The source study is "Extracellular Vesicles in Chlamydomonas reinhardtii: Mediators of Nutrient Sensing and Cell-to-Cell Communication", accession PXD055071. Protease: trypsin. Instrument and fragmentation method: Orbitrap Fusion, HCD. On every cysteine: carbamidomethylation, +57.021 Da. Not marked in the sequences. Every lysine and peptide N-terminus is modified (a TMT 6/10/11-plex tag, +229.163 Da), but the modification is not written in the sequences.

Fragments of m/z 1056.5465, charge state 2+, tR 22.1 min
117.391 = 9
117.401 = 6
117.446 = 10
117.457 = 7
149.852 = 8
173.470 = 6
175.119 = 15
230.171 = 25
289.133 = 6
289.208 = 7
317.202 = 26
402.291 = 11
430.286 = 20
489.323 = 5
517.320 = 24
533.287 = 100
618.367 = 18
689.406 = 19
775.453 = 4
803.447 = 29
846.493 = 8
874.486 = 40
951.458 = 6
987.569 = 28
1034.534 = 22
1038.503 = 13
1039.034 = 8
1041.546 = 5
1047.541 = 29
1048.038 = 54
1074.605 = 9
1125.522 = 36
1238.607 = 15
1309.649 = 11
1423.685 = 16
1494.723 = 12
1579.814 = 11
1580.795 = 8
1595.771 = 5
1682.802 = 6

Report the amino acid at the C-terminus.
Arginine (R).

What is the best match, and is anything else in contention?
SLSTANAISSTTTDGGLMR
Confidence: very high

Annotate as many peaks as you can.
y1+ +R = 175.119; y5+ = 533.287; y9+ = 951.458; y11+ +SS = 1125.522; y12+ +I = 1238.607; y13+ +A = 1309.649; y14+ +N = 1423.685; y15+ +A = 1494.723; y16+ +T = 1595.771; y17+ +S = 1682.802; b1+ +S = 317.202; b2+ +L = 430.286; b3+ +S = 517.320; b4+ +T = 618.367; b5+ +A = 689.406; b6+ +N = 803.447; b7+ +A = 874.486; b8+ +I = 987.569; b9+ +S = 1074.605; b14+ = 1579.814; y2-NH3+ = 289.133; a1+ = 289.208; a2+ = 402.291; a3+ = 489.323; a6+ = 775.453; a7+ = 846.493; precursor-H2O++ = 1047.541; precursor-NH3++ = 1048.038; cleaved tag = 230.171

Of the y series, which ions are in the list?
y1, y5, y9, y11, y12, y13, y14, y15, y16 and y17.

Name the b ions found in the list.
b1, b2, b3, b4, b5, b6, b7, b8, b9 and b14.

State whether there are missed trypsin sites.
Zero.

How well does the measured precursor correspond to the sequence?
Taking 1056.5438 as the calculated m/z, the error equals +2.5 ppm.